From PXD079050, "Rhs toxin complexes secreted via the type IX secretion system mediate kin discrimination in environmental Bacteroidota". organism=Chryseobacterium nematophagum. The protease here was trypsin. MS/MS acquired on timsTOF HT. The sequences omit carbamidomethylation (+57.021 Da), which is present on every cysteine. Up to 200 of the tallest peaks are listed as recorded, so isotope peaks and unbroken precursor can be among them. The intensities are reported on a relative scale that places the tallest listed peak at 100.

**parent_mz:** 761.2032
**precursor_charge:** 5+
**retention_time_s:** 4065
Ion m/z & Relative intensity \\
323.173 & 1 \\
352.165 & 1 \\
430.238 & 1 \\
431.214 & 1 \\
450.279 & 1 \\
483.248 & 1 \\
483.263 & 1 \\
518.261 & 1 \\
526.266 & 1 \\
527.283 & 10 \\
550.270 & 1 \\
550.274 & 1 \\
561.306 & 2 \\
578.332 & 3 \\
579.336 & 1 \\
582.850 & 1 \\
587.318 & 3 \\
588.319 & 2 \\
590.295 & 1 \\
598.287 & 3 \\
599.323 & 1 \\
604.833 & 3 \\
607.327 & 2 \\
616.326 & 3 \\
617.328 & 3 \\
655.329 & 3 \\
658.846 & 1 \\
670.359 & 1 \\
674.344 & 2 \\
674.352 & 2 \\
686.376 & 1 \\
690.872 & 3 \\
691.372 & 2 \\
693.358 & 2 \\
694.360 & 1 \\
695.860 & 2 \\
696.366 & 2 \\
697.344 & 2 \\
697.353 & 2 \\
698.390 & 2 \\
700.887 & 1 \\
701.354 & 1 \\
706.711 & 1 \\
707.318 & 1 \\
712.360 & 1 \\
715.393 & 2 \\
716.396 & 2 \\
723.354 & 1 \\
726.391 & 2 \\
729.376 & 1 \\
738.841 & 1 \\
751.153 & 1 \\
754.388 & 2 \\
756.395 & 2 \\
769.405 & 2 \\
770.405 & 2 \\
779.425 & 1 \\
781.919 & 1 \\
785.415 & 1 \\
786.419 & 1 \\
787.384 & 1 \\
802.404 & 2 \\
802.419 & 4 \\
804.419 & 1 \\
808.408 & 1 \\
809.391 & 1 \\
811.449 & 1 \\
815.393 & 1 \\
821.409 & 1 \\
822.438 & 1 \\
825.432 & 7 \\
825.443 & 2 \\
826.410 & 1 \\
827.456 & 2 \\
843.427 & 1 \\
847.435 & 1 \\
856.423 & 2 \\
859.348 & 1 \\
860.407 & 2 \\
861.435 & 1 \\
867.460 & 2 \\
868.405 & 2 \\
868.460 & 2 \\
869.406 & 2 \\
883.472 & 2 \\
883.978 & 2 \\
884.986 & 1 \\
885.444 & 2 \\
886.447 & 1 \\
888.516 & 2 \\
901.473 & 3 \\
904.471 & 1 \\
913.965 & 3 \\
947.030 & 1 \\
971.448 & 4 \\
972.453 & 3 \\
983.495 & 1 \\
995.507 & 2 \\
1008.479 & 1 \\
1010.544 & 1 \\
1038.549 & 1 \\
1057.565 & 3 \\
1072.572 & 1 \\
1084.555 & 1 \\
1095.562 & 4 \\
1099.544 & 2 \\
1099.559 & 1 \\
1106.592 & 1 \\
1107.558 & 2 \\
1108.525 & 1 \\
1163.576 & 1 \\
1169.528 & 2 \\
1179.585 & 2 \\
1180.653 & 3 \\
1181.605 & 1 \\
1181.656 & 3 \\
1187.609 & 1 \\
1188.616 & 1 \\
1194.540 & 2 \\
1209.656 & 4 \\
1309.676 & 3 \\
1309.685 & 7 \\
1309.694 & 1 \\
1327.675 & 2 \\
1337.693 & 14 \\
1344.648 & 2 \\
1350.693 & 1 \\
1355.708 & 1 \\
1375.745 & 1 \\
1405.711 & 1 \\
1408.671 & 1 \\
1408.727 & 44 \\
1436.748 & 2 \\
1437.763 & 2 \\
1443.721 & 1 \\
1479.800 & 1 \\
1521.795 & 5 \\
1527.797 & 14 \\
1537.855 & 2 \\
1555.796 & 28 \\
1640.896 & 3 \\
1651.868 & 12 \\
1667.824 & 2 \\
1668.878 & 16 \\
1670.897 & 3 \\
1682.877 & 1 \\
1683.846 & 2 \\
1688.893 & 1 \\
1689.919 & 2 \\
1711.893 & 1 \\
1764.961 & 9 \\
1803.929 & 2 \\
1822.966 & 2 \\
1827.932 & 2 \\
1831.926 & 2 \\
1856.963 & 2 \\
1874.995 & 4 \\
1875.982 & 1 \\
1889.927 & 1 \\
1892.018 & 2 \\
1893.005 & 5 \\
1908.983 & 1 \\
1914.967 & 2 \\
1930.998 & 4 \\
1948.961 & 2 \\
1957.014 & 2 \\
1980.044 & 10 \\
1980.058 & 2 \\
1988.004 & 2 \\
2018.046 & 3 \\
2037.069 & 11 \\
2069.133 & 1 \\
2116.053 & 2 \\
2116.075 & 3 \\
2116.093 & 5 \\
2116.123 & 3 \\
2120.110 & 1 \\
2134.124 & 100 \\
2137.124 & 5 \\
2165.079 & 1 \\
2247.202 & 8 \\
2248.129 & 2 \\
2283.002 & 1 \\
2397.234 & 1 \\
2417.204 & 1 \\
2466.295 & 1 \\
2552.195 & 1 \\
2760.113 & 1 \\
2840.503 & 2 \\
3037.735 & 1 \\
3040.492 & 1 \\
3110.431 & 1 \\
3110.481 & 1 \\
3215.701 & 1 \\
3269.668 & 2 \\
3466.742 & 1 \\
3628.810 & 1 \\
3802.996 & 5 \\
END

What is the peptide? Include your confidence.
* TKGGMIVDVHGIEAFLPGSQIDVKPIKDYDQFVGK (99%)

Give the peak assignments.
578.332 (y5) | 693.358 (y6) | 856.423 (y7) | 971.448 (y8) | 1099.544 (y9) | 550.274 (y9²⁺) | 1309.676 (y11) | 1651.868 (y14) | 1764.961 (y15) | 1893.005 (y16) | 1980.044 (y17) | 2037.069 (y18) | 2134.124 (y19) | 2247.202 (y20) | 822.438 (y22³⁺) | 802.419 (b8) | 901.473 (b9) | 1038.549 (b10) | 1095.562 (b11) | 604.833 (b12²⁺) | 1337.693 (b13) | 1408.727 (b14) | 1555.796 (b15) | 1668.878 (b16) | 883.472 (b17²⁺) | 1822.966 (b18) | 561.306 (y5-NH3) | 1874.995 (y16-H2O) | 2116.093 (y19-H2O) | 670.359 (b7-NH3) | 695.860 (b14-H2O²⁺) | 769.405 (b15-H2O²⁺) | 2248.129 (b22-H2O) | 1010.544 (a10) | 1309.694 (a13) | 1527.797 (a15) | 1640.896 (a16) | 352.165 (internal DVH) | 598.287 (internal PGSQID) | 617.328 (internal PIKDY) | 579.336 (y5 iso1) | 694.360 (y6 iso1) | 696.366 (b14-H2O²⁺ iso1) | 883.978 (b17²⁺ iso1) | 972.453 (y8 iso1) | 1875.982 (y16-H2O iso1)